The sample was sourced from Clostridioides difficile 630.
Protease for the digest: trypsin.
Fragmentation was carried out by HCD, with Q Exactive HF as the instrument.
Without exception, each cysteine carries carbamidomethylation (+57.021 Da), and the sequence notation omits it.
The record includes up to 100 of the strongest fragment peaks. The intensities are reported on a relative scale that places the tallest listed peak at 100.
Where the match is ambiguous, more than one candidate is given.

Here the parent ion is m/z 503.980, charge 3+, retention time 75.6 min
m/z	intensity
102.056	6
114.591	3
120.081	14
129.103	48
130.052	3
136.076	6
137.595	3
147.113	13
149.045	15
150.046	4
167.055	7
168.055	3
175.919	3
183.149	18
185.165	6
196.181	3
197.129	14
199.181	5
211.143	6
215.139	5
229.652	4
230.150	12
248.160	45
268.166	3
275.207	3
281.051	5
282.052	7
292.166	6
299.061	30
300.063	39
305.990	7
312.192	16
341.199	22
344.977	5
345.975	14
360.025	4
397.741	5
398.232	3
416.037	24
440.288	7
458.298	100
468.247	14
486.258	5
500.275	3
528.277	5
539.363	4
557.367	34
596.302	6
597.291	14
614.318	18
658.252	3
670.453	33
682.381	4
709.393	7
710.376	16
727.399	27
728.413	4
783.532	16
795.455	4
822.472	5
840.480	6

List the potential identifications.
QLKDEILLVPITK
P(correct): 99%
Not ruled out: none in contention

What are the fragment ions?
147.113: y1
248.160: y2
458.298: y4
229.652: y4++
557.367: y5
670.453: y6
783.532: y7
614.318: b5
727.399: b6
840.480: b7
129.103: y1-H2O
230.150: y2-H2O
440.288: y4-H2O
539.363: y5-H2O
468.247: b4-NH3
596.302: b5-H2O
597.291: b5-NH3
709.393: b6-H2O
710.376: b6-NH3
822.472: b7-H2O
183.149: int(PI-CO)
197.129: int(VP)
211.143: int(PI)
215.139: int(IT)
312.192: int(PIT)
486.258: int(LKDE)
102.056: imm E

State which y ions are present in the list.
y1, y2, y4, y5, y6 and y7.

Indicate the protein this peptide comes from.
Transcription-repair-coupling factor (mfd, Q181A0), residues 1090 to 1102.

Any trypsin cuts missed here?
It contains 1, located after K3.

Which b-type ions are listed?
b5, b6 and b7.